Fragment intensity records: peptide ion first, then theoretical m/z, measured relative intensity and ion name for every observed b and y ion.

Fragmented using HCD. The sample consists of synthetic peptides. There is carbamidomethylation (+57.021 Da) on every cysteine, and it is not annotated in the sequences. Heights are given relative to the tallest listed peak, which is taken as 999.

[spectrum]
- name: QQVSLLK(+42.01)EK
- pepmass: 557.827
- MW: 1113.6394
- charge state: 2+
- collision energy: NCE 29
759.46/999 = y6;858.53/569 = y7;559.34/490 = y4;
446.26/340 = y3;672.43/270 = y5;257.12/150 = b2;
276.16/120 = y2;147.11/80 = y1;356.19/40 = b3;
429.77/40 = y7^2;986.59/30 = y8;380.23/20 = y6^2;
968.54/10 = b8

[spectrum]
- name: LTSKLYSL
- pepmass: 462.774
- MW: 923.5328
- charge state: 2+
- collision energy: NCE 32
710.41/999 = y6;132.10/779 = y1;811.46/729 = y7;
219.13/709 = y2;430.27/619 = b4;215.14/519 = b2;
793.45/210 = b7;623.38/200 = y5;706.41/140 = b6;
382.20/130 = y3;495.28/50 = y4

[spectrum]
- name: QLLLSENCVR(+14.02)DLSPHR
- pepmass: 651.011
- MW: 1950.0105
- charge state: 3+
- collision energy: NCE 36
742.36/999 = y12^2;855.44/849 = y14^2;798.90/549 = y13^2;
175.12/380 = y1;609.35/320 = y5;698.84/280 = y11^2;
634.32/240 = y10^2;242.15/230 = b2;355.23/100 = b3;
409.23/80 = y3;496.26/80 = y4;724.37/80 = y6;
820.43/70 = b14^2;497.28/60 = y8^2;911.98/60 = y15^2

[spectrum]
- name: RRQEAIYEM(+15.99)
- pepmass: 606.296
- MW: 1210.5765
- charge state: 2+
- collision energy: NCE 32
523.77/999 = b8^2;166.05/769 = y1;459.25/340 = b7^2;
377.72/240 = b6^2;285.66/200 = b4^2;321.18/180 = b5^2;
458.16/110 = y3;1046.54/90 = b8;295.10/80 = y2;
570.31/60 = b4;754.43/60 = b6;441.27/50 = b3;
313.21/40 = b2;917.50/40 = b7

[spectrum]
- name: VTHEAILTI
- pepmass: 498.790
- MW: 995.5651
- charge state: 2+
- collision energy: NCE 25
233.15/999 = y2;651.35/859 = b6;764.43/809 = b7;
132.10/559 = y1;865.48/370 = b8;538.26/340 = b5;
433.24/150 = b8^2;467.22/80 = b4;346.23/50 = y3;
338.18/40 = b3;201.12/30 = b2;382.72/30 = b7^2;
326.18/10 = b6^2

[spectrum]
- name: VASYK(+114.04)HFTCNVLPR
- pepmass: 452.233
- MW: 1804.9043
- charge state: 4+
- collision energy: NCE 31
272.17/999 = y2;385.26/709 = y3;175.12/320 = y1;
171.11/210 = b2;484.32/140 = y4;661.80/100 = b10^2;
604.78/80 = b9^2;258.14/40 = b3;598.37/40 = y5;
693.36/20 = y10^2;711.34/20 = b11^2;758.40/20 = y6;
193.13/10 = y3^2;818.41/10 = y12^2;859.45/10 = y7;
1006.51/10 = y8;1208.55/10 = b9

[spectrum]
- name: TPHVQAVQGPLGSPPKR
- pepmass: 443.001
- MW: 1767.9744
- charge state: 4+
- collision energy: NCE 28
634.33/999 = b6;641.37/839 = y6;497.32/619 = y4;
454.77/599 = y9^2;426.26/480 = y8^2;518.80/270 = y10^2;
733.40/260 = b7;584.35/240 = y5;754.46/230 = y7;
563.29/200 = b5;284.51/150 = y8^3;317.67/150 = b6^2;
282.15/140 = b5^2;321.19/140 = y6^2;175.12/130 = y1;
249.16/120 = y4^2;377.73/100 = y7^2;400.27/100 = y3;
851.51/100 = y8;435.24/90 = b4;367.20/70 = b7^2;
908.53/70 = y9;336.17/40 = b3;459.74/40 = b9^2;
292.68/30 = y5^2;303.52/30 = y9^3;568.33/30 = y11^2;
199.11/20 = b2;918.48/20 = b9;431.23/10 = b8^2

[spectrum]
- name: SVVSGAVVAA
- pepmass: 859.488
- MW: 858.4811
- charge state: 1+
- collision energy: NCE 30
501.27/999 = b6;600.34/571 = b7;187.11/300 = b2;
286.18/185 = b3;699.40/143 = b8;430.23/86 = b5;
373.21/71 = b4;260.16/43 = y3;161.09/29 = y2